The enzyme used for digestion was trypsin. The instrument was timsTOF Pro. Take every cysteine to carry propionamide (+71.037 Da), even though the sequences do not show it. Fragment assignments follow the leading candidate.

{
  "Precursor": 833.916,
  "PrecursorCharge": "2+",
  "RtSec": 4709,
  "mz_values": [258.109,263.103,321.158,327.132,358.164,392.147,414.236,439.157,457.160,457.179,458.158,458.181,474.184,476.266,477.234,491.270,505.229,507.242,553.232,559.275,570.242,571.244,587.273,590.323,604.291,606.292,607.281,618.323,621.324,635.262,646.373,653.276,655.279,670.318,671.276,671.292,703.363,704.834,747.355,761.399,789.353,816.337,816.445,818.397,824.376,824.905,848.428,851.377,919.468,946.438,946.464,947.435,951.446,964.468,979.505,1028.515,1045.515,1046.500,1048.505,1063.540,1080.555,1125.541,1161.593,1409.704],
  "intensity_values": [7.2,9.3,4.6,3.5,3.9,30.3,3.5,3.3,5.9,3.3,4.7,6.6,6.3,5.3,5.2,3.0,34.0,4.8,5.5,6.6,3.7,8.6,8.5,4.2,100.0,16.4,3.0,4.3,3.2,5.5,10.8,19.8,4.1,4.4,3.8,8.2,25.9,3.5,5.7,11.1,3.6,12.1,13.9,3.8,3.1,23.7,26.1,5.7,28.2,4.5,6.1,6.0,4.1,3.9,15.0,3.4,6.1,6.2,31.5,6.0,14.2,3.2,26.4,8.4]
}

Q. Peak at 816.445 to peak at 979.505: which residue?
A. The gap equals 163.060 and corresponds to tyrosine (Y), which has a residue mass of 163.063.

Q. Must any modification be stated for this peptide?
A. No.

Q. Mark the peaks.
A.
y(2) 321.158
y(3) 507.242
y(4) 604.291
y(5) 703.363
y(6) 816.445
y(7) 979.505
y(8) 1080.555
y(11) 1409.704
b(2) 258.109
b(4) 474.184
b(5) 587.273
b(7) 851.377
b(8) 964.468
b(9) 1063.540
b(3)-H2O 327.132
b(4)-NH3 457.160
b(5)-NH3 570.242
b(6)-NH3 671.292
b(8)-H2O 946.464
b(8)-NH3 947.435
b(9)-H2O 1045.515
b(9)-NH3 1046.500
a(5) 559.275
precursor-H2O++ 824.905

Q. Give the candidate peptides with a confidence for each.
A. QESEITYLVPWCK (99%)
Further peaks fit a co-eluting peptide: FDEILEASDGIMVAR (2+), giving b(2) 263.103, b(3) 392.147, y(4) 476.266, b(4) 505.229, y(6) 646.373, b(6) 747.355, y(7) 761.399, b(7) 818.397, y(8) 848.428, y(9) 919.468, y(10) 1048.505, y(11) 1161.593